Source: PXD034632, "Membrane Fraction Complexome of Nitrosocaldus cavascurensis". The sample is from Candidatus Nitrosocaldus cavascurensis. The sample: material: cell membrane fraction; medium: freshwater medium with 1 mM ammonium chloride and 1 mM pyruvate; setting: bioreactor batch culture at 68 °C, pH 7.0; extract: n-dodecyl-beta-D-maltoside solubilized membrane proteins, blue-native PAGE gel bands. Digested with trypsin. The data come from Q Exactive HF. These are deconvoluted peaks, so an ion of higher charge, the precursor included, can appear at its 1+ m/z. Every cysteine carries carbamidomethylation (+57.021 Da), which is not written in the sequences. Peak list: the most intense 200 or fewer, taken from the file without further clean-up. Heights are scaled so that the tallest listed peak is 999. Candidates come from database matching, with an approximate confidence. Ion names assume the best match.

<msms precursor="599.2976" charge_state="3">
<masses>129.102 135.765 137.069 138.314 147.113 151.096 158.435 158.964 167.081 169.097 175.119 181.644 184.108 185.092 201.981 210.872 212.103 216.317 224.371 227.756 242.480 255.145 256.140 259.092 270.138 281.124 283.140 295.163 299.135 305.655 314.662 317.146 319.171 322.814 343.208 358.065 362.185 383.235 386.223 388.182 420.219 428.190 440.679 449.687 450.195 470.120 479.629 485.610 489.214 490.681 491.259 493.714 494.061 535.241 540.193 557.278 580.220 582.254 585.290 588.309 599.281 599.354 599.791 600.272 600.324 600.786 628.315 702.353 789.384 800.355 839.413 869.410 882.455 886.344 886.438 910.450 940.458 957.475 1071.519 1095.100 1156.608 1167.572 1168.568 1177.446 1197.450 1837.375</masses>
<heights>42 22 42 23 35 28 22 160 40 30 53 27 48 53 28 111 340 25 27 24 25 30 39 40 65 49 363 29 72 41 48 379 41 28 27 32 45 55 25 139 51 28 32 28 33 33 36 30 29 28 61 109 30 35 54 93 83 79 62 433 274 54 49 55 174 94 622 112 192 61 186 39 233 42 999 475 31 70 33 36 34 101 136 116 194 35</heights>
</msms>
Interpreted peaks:
| m/z | ion |
|---|---|
| 167.081 | PS-18 internal |
| 169.097 | AP internal |
| 175.119 | y(1) |
| 184.108 | PN-28 internal |
| 185.092 | PS internal |
| 212.103 | PN internal |
| 270.138 | b(5)-18(2+) |
| 281.124 | PSN-18 internal |
| 283.140 | APN internal |
| 299.135 | PSN internal |
| 305.655 | b(6)-18(2+) |
| 314.662 | b(6)(2+) |
| 317.146 | ATGS internal |
| 319.171 | y(3) |
| 420.219 | y(4) |
| 491.259 | y(5) |
| 557.278 | b(5) |
| 588.309 | y(6) |
| 600.324 | a(6) |
| 628.315 | b(6) |
| 702.353 | y(7) |
| 789.384 | y(8) |
| 839.413 | b(8) |
| 869.410 | y(9)-17 |
| 882.455 | a(9) |
| 886.438 | y(9) |
| 910.450 | b(9) |
| 957.475 | y(10) |
| 1071.519 | y(11) |
| 1168.568 | y(12) |
Rank 1: RANNTAPNAPSNPATGSR (99%)
Precursor error: -0.6 ppm
Share of listed intensity explained: 65%
Backbone bonds with an ion: 12 of 17
Source protein: Putative Surface associated S-layer protein (NCAV_0187, A0A2K5AP30)
Location: 295-312
Protein's organism: Candidatus Nitrosocaldus
Peptide ends: one end was not made by the enzyme